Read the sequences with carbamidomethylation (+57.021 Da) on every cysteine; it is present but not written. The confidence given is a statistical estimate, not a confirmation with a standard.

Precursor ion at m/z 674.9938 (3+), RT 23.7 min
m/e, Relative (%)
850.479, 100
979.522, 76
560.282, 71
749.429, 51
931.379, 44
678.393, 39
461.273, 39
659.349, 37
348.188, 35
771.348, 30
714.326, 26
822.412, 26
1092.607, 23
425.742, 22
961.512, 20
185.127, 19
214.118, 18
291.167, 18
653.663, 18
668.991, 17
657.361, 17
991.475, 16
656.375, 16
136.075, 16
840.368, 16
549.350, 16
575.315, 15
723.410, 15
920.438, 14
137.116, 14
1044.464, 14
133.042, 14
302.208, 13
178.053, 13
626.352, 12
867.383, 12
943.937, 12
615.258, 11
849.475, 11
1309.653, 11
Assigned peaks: 133.042 [immonium C(cam)] | 185.127 [y1] | 425.742 [y7^2] | 549.350 [y4] | 615.258 [b5] | 653.663 [prec-CH4SO^3] | 668.991 [prec-H2O^3] | 678.393 [y5] | 714.326 [b6] | 749.429 [y6] | 771.348 [b7] | 850.479 [y7] | 867.383 [b8-CH4SO] | 931.379 [b8] | 943.937 [y16^2] | 961.512 [y8-H2O] | 979.522 [y8] | 1044.464 [b9] | 1092.607 [y9] | 1309.653 [y11]
Candidate sequences:
- K[Label:13C(6)15N(2)]M[Oxidation]EDSVGCLETAEEVK[Label:13C(6)15N(2)]R[Label:13C(6)15N(4)] (confidence 99%)
Calculated mass: 2021.9608 Da; Error: -0.6 ppm; Order taken from the database: M2-S5, E14-K16

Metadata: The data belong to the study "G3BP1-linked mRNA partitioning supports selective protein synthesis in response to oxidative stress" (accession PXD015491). Organism: Homo sapiens. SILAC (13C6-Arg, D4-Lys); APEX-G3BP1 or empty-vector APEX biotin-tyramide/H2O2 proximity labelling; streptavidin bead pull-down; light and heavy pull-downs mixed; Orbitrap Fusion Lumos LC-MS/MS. Experimental condition: strain: PC-3; material: cells; extract: streptavidin pull-down of APEX-biotinylated proteins; silac mix: light empty-vector APEX control and heavy APEX-G3BP1. Protein cleavage by trypsin. These are HCD spectra acquired on Orbitrap Fusion Lumos.